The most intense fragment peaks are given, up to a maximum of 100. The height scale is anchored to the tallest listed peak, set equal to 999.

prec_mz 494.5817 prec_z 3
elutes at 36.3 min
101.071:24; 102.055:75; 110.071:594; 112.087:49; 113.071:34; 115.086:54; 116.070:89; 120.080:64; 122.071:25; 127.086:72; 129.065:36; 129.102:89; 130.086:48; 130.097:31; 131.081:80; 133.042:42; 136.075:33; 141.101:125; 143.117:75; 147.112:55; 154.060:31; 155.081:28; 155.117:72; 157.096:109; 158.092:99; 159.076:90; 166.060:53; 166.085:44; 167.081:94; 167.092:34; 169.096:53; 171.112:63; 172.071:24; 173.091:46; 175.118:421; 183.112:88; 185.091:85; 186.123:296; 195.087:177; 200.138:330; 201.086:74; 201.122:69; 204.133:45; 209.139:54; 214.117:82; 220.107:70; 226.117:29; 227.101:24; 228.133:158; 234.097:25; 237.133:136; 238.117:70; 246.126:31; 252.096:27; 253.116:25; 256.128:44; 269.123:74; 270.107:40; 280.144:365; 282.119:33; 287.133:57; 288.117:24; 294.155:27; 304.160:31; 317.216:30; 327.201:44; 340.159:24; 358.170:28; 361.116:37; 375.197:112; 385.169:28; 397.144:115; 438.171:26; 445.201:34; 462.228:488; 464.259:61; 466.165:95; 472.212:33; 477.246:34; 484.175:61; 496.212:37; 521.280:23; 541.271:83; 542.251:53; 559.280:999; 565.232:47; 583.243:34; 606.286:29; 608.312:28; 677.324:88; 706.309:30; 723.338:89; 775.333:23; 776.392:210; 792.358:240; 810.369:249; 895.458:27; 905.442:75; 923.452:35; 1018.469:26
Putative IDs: {"NIVHGSDSLPSAER": "99%"}
Mods: none | Formula: C61H100N20O23 | Calculated mass: 1480.7270 Da | Backbone bonds with an ion: 12 of 13 | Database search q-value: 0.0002
Assignments: y1+ at 175.118, y2+ at 304.160, y3+ at 375.197, y4+ at 462.228, y5+ at 559.280, y5++ at 280.144, y10+ at 1018.469, b2+ at 228.133, b3+ at 327.201, b4+ at 464.259, b5+ at 521.280, b6+ at 608.312, b7+ at 723.338, b8+ at 810.369, b9+ at 923.452, y1-NH3+ at 158.092, y2-NH3+ at 287.133, y3-NH3+ at 358.170, y4-NH3+ at 445.201, y5-H2O+ at 541.271, y5-NH3+ at 542.251, b7-NH3+ at 706.309, b8-H2O+ at 792.358, b9-H2O+ at 905.442, a2+ at 200.138, a9+ at 895.458, internal-SA-CO at 131.081, internal-PS-CO at 157.096, internal-SA at 159.076, internal-PS-H2O at 167.081, internal-HG-CO at 167.092, internal-AE-CO at 173.091, internal-SL-H2O at 183.112, internal-PS at 185.091, internal-HG at 195.087, internal-AE at 201.086, internal-SL at 201.122, internal-VH-CO at 209.139, internal-VH at 237.133, internal-PSA-H2O at 238.117, internal-PSA at 256.128, internal-SAE-H2O at 270.107, internal-HGS at 282.119, internal-SAE at 288.117, internal-VHG at 294.155, internal-PSAE at 385.169, internal-HGSD at 397.144, immonium E at 102.055, immonium H at 110.071, immonium R-NH3 at 112.087

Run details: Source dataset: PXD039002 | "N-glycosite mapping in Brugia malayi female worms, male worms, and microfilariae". Biological source: Brugia malayi. The enzyme used for digestion was trypsin. Setup: Q Exactive, HCD.